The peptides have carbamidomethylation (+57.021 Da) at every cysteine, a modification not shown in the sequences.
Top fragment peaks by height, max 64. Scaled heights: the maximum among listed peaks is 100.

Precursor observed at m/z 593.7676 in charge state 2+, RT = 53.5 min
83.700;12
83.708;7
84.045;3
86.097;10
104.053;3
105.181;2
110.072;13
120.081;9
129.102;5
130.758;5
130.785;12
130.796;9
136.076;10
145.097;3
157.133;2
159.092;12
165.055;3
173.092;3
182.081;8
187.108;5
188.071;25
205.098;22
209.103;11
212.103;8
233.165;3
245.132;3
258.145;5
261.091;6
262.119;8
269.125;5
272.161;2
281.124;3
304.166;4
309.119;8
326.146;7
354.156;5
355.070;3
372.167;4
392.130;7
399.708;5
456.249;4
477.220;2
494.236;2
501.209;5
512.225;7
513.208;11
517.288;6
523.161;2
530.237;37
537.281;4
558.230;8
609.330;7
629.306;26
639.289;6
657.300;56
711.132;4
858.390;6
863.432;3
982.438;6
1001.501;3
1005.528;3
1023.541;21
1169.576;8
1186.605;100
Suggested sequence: HAYEGVPNGGW [0.99]
Modified residues: none
Chemical formula: C54H71N15O16
Precursor error: +0.3 ppm
Explained intensity: 41%
Backbone bonds with an ion: 7 of 10
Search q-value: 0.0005
Taxon: Homo sapiens
Precursor neutral mass: 1185.521 Da
Stretches of unproven order: H1-A2, P7-G9
Peak assignments: 84.045 [E-H2O immonium], 110.072 [H immonium], 136.076 [Y immonium], 159.092 [W immonium], 205.098 [y1], 209.103 [b2], 262.119 [y2], 269.125 [int PNG], 326.146 [int PNGG], 354.156 [b3-H2O], 372.167 [b3], 501.209 [b4], 513.208 [y5-NH3], 530.237 [y5], 558.230 [b5], 629.306 [y6], 639.289 [b6-H2O], 657.300 [b6], 982.438 [b10]

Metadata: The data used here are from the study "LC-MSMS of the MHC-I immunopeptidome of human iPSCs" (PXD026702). The specimen is from Homo sapiens. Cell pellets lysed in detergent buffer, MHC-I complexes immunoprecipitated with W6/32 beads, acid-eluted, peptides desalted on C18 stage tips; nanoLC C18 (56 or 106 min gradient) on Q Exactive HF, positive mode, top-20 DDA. No protease was used to prepare these peptides. Tandem mass spectra were obtained on Q Exactive HF.